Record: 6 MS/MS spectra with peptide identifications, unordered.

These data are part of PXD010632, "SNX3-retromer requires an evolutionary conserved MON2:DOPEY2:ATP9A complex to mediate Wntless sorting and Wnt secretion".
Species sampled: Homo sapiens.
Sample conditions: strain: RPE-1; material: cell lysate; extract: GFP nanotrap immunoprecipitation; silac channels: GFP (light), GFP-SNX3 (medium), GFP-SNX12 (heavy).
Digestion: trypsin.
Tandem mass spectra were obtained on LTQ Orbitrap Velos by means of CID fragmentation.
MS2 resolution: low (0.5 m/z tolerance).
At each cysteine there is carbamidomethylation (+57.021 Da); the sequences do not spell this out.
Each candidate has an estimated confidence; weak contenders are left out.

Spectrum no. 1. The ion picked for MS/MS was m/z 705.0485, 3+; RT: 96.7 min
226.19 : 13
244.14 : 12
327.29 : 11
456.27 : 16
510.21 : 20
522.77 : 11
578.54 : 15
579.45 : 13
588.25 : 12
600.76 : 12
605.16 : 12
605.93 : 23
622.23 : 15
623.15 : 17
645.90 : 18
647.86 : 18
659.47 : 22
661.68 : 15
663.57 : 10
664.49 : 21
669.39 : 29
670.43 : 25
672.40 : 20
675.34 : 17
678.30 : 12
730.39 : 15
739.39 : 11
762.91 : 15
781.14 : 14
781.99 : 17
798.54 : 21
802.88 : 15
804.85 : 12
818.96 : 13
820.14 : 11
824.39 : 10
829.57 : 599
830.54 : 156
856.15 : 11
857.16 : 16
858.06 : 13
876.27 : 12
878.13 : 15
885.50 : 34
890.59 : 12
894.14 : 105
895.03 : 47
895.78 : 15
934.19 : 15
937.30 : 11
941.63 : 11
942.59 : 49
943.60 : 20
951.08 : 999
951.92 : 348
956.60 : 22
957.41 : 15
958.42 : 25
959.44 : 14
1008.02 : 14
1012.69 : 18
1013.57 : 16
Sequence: VINEPTAAALAYGLDK[Label:2H(4)]SEDK[Label:2H(4)] (confidence 90%)
Mass error: +2.2 ppm
Bond coverage: 4 of 19
Protein match: Stress-70 protein, mitochondrial (HSPA9, P38646)
Precursor neutral mass: 2112.124 Da
Peaks accounted for:
  659.47 y12++
  829.57 y16++
  894.14 y17++
  951.08 y18++

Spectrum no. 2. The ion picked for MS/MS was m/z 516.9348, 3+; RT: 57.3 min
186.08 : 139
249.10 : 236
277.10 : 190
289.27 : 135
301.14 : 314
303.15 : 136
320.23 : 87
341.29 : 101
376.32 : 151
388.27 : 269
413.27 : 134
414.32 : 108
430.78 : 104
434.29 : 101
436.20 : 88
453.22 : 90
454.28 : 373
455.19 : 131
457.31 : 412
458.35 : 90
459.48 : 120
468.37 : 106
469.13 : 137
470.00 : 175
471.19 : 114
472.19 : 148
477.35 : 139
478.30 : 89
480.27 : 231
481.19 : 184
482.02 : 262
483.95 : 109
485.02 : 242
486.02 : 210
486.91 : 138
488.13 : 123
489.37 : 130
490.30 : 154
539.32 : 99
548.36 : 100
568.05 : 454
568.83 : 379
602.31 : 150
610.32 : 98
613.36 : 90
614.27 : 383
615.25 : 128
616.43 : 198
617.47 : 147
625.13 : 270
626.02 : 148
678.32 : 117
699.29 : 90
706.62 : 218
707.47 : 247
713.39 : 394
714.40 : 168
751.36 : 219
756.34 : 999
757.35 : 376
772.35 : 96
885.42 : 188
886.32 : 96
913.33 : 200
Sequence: K[Label:13C(6)15N(2)]YNPTWHCIVGR[Label:13C(6)15N(4)] (confidence 99%)
Mass error: +2.5 ppm
Bond coverage: 6 of 11
Precursor neutral mass: 1547.783 Da
Peaks accounted for:
  341.29 y3
  376.32 y6++
  454.28 y4
  455.19 y4 isotope
  468.37 b7++
  469.13 y7++
  548.36 b8++
  568.05 y9++
  614.27 y5
  615.25 y5 isotope
  751.36 y6

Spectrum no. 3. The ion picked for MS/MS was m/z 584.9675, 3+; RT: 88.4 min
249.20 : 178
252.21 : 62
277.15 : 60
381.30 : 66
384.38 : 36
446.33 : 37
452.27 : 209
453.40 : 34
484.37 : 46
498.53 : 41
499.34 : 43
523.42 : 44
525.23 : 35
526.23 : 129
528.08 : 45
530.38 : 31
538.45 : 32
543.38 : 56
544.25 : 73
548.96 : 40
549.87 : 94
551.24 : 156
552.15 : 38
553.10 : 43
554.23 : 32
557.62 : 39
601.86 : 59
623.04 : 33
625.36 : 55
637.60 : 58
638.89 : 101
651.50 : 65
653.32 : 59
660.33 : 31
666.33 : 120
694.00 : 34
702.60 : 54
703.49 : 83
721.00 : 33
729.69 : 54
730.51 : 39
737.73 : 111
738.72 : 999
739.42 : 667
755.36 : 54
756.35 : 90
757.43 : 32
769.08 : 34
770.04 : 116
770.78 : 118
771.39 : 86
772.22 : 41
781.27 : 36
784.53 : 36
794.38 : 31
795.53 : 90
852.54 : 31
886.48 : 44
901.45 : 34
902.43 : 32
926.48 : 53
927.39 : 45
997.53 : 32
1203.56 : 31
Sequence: YLAEK[Label:2H(4)]YEWDVAEAR[Label:13C(6)] (confidence 99%)
Mass error: +2.4 ppm
Bond coverage: 10 of 13
Protein match: Elongation factor 2 (EEF2, P13639)
Precursor neutral mass: 1751.881 Da
Peaks accounted for:
  249.20 a2
  252.21 y2
  277.15 b2
  381.30 y3
  452.27 y4
  453.40 y4 isotope
  544.25 b8++
  551.24 y5
  552.15 y5 isotope
  601.86 b9++
  638.89 y10++
  651.50 b10++
  666.33 y6
  703.49 y11++
  738.72 y12++
  755.36 b6-NH3
  795.53 y13++
  852.54 y7
  901.45 b7

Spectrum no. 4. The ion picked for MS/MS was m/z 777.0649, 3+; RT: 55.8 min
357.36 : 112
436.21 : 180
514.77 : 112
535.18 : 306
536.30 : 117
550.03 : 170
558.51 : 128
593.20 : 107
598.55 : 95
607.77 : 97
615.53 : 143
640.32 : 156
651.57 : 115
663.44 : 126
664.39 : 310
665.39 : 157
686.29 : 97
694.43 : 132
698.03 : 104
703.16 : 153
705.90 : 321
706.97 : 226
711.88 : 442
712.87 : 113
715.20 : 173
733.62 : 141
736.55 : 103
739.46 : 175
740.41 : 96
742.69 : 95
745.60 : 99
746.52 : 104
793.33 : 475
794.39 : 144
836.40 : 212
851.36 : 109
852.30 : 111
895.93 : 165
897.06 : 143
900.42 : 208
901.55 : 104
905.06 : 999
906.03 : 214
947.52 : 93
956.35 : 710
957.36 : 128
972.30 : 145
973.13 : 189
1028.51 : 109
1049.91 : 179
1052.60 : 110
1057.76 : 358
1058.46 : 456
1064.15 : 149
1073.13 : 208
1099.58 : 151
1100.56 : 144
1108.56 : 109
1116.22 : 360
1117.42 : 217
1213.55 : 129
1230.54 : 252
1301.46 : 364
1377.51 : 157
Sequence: LTGIK[Label:13C(6)15N(2)]HELQANCYEEVK[Label:13C(6)15N(2)]DR[Label:13C(6)15N(4)] (confidence 99%)
Mass error: -0.6 ppm
Bond coverage: 15 of 18
Protein match: Cofilin-1 (CFL1, P23528)
Precursor neutral mass: 2328.173 Da
Peaks accounted for:
  436.21 y3
  514.77 b9++ or y12+++
  535.18 y4
  536.30 y4 isotope
  607.77 b11++
  615.53 y9++
  640.32 b6-H2O
  664.39 y5
  665.39 y5 isotope
  705.90 y17+++
  715.20 y11++
  793.33 y6
  794.39 y6 isotope
  836.40 y13++
  895.93 y14-H2O++
  900.42 b8
  901.55 b8 isotope
  905.06 y14++
  947.52 b16++
  956.35 y7
  957.36 y7 isotope
  973.13 y15++
  1028.51 b9
  1058.46 y17++
  1064.15 b18-H2O++
  1073.13 b18++
  1099.58 b10
  1108.56 y18++
  1116.22 y8
  1213.55 b11
  1230.54 y9
  1301.46 y10

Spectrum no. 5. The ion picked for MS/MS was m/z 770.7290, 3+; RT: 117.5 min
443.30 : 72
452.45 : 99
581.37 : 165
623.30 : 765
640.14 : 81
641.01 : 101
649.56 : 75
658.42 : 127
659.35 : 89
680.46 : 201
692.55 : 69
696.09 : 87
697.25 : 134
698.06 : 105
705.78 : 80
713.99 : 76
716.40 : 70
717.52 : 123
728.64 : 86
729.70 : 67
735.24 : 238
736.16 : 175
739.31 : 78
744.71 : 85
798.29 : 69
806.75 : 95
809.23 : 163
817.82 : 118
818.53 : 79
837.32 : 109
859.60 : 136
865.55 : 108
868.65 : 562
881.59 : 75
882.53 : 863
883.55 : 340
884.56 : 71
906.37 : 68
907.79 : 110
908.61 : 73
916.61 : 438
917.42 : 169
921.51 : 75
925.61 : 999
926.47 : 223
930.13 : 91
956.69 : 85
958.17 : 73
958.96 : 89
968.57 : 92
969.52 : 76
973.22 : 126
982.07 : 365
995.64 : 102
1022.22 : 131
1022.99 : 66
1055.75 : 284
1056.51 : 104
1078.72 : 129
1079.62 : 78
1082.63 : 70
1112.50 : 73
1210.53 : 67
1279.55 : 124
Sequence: EAFLNTEDK[Label:13C(6)15N(2)]GDSLDSVEALIK[Label:13C(6)15N(2)] (confidence 99%)
Mass error: +1.8 ppm
Bond coverage: 14 of 20
Protein match: Spectrin alpha chain, non-erythrocytic 1 (SPTAN1, Q13813)
Precursor neutral mass: 2309.165 Da
Peaks accounted for:
  443.30 b4-H2O
  452.45 y4
  581.37 y5
  658.42 b12++ or b6-H2O
  680.46 y6
  696.09 y13++
  817.82 y15++
  859.60 y16-H2O++
  865.55 b16++ or y8-NH3
  868.65 y16++
  882.53 y8
  883.55 y8 isotope
  916.61 y17-H2O++
  925.61 y17++
  930.13 b17++
  956.69 b18-H2O++
  973.22 y18-H2O++
  982.07 y18++
  995.64 y9
  1022.22 b19++
  1055.75 y19++
  1078.72 b20++
  1082.63 y10
  1210.53 b11-H2O

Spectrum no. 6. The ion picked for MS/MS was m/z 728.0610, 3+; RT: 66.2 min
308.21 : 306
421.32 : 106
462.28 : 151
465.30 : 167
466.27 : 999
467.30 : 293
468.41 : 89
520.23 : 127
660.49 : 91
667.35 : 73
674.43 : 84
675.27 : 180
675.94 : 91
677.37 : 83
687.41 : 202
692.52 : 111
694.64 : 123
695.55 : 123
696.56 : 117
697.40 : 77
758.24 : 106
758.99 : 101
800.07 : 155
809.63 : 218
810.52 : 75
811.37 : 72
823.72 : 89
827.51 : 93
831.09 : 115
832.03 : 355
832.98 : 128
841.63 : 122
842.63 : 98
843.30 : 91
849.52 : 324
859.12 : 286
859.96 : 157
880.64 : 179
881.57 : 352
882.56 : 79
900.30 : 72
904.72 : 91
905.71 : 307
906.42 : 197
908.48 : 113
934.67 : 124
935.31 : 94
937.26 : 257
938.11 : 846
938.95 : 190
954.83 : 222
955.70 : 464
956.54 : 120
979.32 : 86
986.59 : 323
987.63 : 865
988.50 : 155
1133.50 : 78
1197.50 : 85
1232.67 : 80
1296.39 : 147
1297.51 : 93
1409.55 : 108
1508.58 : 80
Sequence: AHVIVM[Oxidation]AATNR[Label:13C(6)15N(4)]PNSIDPALR[Label:13C(6)15N(4)] (confidence 90%)
Mass error: +0.9 ppm
Bond coverage: 8 of 19
Protein match: Transitional endoplasmic reticulum ATPase (VCP, P55072)
Precursor neutral mass: 2181.161 Da
Peaks accounted for:
  308.21 b3
  421.32 b4
  466.27 y4
  467.30 y4 isotope
  520.23 b5
  667.35 b6
  677.37 y6-NH3
  687.41 y12++
  692.52 b13-H2O++
  694.64 y6
  809.63 b8
  810.52 b8 isotope
  832.03 y15++
  859.12 b16++
  881.57 y16++
  938.11 y17++
  987.63 y18++